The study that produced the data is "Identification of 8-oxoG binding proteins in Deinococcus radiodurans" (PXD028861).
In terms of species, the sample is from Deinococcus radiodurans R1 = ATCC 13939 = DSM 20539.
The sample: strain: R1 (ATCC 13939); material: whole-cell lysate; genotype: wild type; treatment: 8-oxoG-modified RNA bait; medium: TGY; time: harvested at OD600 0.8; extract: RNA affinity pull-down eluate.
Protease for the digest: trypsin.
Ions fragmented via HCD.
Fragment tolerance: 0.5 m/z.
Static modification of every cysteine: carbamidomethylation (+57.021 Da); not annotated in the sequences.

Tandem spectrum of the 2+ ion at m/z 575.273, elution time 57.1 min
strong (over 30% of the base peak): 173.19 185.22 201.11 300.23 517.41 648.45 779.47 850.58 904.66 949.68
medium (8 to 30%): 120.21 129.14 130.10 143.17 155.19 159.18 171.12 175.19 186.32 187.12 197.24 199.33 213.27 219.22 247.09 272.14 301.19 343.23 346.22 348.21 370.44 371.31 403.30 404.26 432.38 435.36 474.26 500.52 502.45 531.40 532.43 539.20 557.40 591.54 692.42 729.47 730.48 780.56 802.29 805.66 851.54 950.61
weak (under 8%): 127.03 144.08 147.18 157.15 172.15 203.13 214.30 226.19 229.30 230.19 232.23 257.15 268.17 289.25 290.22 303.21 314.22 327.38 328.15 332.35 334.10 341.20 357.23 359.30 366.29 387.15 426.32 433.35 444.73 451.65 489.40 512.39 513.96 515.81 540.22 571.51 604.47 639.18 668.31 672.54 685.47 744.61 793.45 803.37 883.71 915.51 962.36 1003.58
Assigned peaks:
ion	m/z
y7	850.58
b2	201.11
y6	779.47
y5	648.45
y8	949.68
b3	300.23
a2	173.19
y4	517.41
y1	175.19
b4	371.31
y7 13C	851.54
y6 13C	780.56
y8 13C	950.61
y3	404.26
y2-H2O or a3	272.14
b5	502.45
a4	343.23
y2	290.22
Best match: AEVAMMLNDR [0.99]
Modifications: none; Molecular formula: C46H80N14O16S2; Share of listed intensity explained: 44%; Bonds covered: 8 of 9; Stretches of unproven order: A1-E2